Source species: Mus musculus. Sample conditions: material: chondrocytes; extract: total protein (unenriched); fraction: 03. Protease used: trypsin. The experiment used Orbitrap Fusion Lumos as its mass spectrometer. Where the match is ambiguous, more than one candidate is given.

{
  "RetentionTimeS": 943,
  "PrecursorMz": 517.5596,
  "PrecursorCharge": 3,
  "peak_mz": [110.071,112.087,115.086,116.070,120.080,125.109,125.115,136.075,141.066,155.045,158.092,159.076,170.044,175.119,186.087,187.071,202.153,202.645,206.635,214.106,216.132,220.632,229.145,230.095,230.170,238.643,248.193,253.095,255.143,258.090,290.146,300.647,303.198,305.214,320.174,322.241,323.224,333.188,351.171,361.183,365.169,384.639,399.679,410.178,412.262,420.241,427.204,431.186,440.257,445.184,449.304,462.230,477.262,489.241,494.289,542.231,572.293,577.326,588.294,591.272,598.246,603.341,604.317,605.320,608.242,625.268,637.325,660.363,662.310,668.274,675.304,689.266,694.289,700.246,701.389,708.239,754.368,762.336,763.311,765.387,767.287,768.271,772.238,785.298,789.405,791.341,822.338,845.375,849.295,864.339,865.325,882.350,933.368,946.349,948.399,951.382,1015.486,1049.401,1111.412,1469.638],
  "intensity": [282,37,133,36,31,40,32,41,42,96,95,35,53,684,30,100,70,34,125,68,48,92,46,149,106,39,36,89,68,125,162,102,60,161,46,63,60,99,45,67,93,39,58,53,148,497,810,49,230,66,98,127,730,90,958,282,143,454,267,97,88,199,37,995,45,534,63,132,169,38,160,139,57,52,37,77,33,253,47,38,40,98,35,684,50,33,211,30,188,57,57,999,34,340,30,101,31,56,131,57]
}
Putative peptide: (tmtpro)-DGQPC(cam)M(ox)DHDR - 0.99
Elemental formula: C54[13C]7H96N18[15N]2O23S2 | Monoisotopic mass: 1549.6574 Da | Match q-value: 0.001 | Taxon: Mus musculus | Observed mass: 1549.657 Da | Order taken from the database: none
Peak assignments: 110.071 immonium H | 112.087 immonium R-NH3 | 158.092 y1-NH3 | 175.119 y1 | 214.106 y3^2+ | 290.146 y2 | 305.214 cleaved tag | 410.178 y3-NH3 | 420.241 b1 | 427.204 y3 | 477.262 b2 | 542.231 y4 | 577.326 a3 | 588.294 b3-NH3 | 605.320 b3 | 625.268 y5-CH4SO | 689.266 y5 | 772.238 int. PC(cam)M(ox)DHD | 785.298 y6-CH4SO | 845.375 b5-NH3 | 849.295 y6 | 882.350 y7-CH4SO | 946.349 y7